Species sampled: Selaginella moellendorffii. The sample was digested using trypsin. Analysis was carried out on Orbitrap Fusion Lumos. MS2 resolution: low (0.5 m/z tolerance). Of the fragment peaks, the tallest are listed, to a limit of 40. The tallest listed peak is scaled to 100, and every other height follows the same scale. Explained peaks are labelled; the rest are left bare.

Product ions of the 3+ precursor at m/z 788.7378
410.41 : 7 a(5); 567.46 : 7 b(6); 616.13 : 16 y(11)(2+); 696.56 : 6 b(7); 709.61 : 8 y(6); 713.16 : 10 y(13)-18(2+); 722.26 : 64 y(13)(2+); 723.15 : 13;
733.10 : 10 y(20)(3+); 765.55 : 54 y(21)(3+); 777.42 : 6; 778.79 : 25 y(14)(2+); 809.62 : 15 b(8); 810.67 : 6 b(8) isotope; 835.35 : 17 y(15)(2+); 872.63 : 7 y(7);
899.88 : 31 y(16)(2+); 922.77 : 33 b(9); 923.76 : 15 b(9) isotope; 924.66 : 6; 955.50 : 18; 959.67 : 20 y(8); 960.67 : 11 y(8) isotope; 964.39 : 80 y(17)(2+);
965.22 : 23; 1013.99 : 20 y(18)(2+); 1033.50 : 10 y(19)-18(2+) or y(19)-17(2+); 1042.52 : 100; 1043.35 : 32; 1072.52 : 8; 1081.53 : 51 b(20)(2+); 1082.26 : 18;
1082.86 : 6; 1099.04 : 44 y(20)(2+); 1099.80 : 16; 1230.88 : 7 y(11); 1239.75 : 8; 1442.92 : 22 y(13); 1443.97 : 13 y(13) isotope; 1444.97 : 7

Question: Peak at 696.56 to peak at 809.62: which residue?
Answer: The interval measures 113.06 and matches leucine or isoleucine (L/I), residue mass 113.08.

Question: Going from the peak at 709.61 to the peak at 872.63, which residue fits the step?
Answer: It works out to 163.02, which fits tyrosine (Y) (residue mass 163.06).

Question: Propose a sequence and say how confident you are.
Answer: APIGVEEIIPDGTLSYFDKDGK (confidence 99%)

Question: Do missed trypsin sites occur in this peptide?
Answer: 1 missed: after K19.

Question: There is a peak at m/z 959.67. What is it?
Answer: Peak at m/z 959.67, assigned y(8): the last 8 residues (SYFDKDGK), charge 1+.

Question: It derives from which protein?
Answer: Glutaredoxin-dependent peroxiredoxin (SELMODRAFT_159225, D8SXT7), residues 2 to 23; number of other genes with the same peptide: 1.

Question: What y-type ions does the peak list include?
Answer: y6, y7, y8, y11, y13, y14, y15, y16, y17, y18, y20 and y21.